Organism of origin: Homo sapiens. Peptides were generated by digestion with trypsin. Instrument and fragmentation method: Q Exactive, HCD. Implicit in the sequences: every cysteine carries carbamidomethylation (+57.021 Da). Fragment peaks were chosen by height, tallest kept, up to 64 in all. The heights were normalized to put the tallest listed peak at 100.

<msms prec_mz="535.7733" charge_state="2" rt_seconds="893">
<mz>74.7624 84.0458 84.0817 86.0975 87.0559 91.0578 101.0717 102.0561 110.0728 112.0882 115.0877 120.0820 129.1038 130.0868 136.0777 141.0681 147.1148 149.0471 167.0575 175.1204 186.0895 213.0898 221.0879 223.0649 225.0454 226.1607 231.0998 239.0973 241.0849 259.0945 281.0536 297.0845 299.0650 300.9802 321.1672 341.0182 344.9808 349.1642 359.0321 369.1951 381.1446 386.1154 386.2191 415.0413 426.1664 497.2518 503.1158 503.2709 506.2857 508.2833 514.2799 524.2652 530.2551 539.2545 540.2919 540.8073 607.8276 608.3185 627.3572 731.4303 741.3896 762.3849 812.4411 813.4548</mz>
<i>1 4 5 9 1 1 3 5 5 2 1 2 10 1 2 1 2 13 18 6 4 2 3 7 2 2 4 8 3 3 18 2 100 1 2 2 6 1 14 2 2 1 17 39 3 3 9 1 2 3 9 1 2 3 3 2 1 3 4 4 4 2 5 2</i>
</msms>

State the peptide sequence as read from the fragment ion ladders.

The precursor sits at m/z 535.7733 with charge 2+, so the neutral mass is 1069.532 Da.

For the y series, read from the C-terminus and start from water plus a proton (19.018):
y1 175.1204: +156.1026 = R
y3 386.2191: +211.0987 = a gap consistent with N + P
y4 514.2799: +128.0608 = Q
y5 627.3572: +113.0773 = L/I
y6 741.3896: +114.0324 = N
y7 812.4411: +71.0515 = A
Taking the last y ion from MH+ leaves 258.10 = a mass that would fit E + E

Reading, N- to C-terminus: [258.10]ANLQ[211.0987]R (unresolved stretches are given as masses). Leu and Ile weigh the same, so both are written L.

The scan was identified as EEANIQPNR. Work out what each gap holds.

Gap 258.10 -> EE (258.085)
Gap 211.0987 -> PN (211.096)
Peptide mass: 1069.515 Da (calculated).

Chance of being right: 0.99
Identified fragments:
386.2191	y(3)
86.0975	imm L/I
514.2799	y(4)
175.1204	y(1)
102.0561	a(1)
812.4411	y(7)
627.3572	y(5)
84.0458	imm E-18
231.0998	a(2)
741.3896	y(6)
539.2545	b(5)-18
241.0849	b(2)-18
101.0717	imm Q
259.0945	b(2)
426.1664	b(4)-18
497.2518	y(4)-17
369.1951	y(3)-17
112.0882	imm R-17
87.0559	imm N